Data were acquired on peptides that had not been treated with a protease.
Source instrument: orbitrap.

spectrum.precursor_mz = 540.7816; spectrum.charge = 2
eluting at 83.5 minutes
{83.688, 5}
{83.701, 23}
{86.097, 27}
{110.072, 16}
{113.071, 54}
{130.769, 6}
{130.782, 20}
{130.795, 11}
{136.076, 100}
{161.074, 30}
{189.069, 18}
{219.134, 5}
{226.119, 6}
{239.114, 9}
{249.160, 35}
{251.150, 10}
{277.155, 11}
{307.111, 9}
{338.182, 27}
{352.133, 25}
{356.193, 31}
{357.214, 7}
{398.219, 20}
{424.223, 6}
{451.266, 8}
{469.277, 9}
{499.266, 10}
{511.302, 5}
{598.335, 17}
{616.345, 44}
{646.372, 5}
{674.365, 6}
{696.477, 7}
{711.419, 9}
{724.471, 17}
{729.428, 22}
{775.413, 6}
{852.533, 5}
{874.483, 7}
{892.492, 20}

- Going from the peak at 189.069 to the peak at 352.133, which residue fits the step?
  Observed difference: 163.064. Matching residue: tyrosine (Y). Residue mass: 163.063.

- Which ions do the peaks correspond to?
  y2+ +TV: 219.134
y3+ +H: 356.193
y4+ +L: 469.277
y5+ +F: 616.345
y6+ +I: 729.428
y7+ +Y: 892.492
b2+ +GM: 189.069
b3+ +Y: 352.133
y3-H2O+: 338.182
y4-H2O+: 451.266
y5-H2O+: 598.335
y6-H2O+: 711.419
y7-H2O+: 874.483
a2+: 161.074
internal HT: 239.114
internal YI-CO: 249.160
internal LH: 251.150
internal YI: 277.155
internal FLH: 398.219
internal YIF: 424.223
internal FLHT: 499.266
internal IFLH: 511.302
L/I immonium: 86.097
H immonium: 110.072
Y immonium: 136.076

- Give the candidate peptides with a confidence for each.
  GMYIFLHTV [99%]

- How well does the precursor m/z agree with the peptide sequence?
  Error +1.2 ppm vs. calculated m/z 540.7810.

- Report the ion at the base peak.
  The signal at m/z 136.076 corresponds to Y immonium, namely the immonium ion of tyrosine.

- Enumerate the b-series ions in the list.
  b2 and b3.

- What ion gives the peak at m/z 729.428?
  The peak at m/z 729.428 is assigned to y6+, which represents the last 6 residues (IFLHTV), charge 1+.